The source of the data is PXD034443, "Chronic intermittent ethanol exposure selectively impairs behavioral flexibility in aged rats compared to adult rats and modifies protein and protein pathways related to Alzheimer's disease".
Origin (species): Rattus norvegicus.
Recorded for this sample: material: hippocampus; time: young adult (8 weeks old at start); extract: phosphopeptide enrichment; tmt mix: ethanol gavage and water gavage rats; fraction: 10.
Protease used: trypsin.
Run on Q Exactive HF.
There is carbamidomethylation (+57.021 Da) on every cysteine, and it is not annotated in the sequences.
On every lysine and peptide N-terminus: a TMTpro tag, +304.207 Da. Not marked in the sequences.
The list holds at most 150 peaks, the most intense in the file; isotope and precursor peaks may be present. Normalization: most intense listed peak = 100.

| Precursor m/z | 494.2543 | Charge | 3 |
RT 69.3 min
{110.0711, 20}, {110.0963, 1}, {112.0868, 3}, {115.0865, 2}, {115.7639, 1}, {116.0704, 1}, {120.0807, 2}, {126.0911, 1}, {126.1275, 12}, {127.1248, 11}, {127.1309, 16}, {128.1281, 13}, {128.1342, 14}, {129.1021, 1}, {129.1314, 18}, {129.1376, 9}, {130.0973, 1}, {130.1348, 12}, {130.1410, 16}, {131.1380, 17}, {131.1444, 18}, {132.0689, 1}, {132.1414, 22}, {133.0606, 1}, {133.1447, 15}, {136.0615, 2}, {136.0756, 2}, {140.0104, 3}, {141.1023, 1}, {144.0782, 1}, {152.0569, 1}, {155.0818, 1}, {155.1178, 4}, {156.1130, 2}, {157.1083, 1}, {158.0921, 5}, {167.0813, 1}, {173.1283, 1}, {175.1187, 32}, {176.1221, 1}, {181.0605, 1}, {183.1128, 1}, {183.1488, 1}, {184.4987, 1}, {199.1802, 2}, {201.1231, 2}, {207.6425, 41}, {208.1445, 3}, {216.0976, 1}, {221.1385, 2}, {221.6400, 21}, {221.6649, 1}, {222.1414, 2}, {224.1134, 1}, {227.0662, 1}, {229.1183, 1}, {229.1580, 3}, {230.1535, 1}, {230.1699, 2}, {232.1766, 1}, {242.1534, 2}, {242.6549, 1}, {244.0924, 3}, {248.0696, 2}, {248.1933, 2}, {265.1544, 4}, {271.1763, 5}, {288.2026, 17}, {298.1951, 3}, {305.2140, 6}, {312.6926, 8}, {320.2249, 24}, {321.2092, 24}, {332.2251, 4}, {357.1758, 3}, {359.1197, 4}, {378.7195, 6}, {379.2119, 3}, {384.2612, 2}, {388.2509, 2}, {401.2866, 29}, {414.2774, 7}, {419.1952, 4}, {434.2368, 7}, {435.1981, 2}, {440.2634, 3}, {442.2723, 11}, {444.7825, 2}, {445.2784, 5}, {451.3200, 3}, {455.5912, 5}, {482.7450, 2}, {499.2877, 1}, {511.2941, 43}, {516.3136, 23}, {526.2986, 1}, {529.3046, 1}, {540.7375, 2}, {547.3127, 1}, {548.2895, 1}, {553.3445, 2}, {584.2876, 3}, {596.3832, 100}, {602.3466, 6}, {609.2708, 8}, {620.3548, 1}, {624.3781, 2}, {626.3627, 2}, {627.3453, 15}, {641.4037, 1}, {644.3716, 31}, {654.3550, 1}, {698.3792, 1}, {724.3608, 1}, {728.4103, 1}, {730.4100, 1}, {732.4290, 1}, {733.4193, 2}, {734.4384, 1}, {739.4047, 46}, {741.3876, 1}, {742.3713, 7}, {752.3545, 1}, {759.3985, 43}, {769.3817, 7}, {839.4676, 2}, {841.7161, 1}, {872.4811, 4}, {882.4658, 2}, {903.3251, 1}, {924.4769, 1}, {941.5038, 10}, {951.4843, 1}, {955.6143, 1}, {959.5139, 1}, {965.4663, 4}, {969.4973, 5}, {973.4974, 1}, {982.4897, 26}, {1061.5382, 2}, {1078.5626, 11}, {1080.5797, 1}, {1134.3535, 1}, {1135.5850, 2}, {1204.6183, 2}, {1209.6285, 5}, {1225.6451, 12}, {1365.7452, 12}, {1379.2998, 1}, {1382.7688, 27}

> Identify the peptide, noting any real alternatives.
HS[+79.9663]LDQDLLR - near certain

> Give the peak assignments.
  175.1187 y1
  288.2026 y2
  401.2866 y3
  516.3136 y4
  644.3716 y5
  759.3985 y6
  872.4811 y7
  442.2723 b1
  221.6400 b1^2
  609.2708 b2
  419.1952 b4^2
  540.7375 b6^2
  157.1083 y1-H2O
  158.0921 y1-NH3
  271.1763 y2-NH3
  384.2612 y3-NH3
  499.2877 y4-NH3
  626.3627 y5-H2O
  627.3453 y5-NH3
  741.3876 y6-H2O
  742.3713 y6-NH3
  941.5038 y8-H3PO4
  511.2941 b2-H3PO4
  624.3781 b3-H3PO4
  312.6926 b3-H3PO4^2
  739.4047 b4-H3PO4
  434.2368 b5-H3PO4^2
  982.4897 b6-H3PO4
  548.2895 b7-H3PO4^2
  414.2774 a1
  201.1231 internal LD-CO
  216.0976 internal DQ-CO
  229.1183 internal LD
  244.0924 internal DQ
  357.1758 internal LDQ
  359.1197 internal DQD
  110.0711 imm H
  112.0868 imm R-NH3
  305.2140 cleaved tag
  126.1275 tag reporter
  127.1248 tag reporter
  127.1309 tag reporter
  128.1281 tag reporter
  128.1342 tag reporter
  129.1314 tag reporter
  129.1376 tag reporter
  130.1348 tag reporter
  130.1410 tag reporter
  131.1380 tag reporter
  131.1444 tag reporter
  132.1414 tag reporter
  133.1447 tag reporter
  176.1221 y1 isotope
  222.1414 b1^2 isotope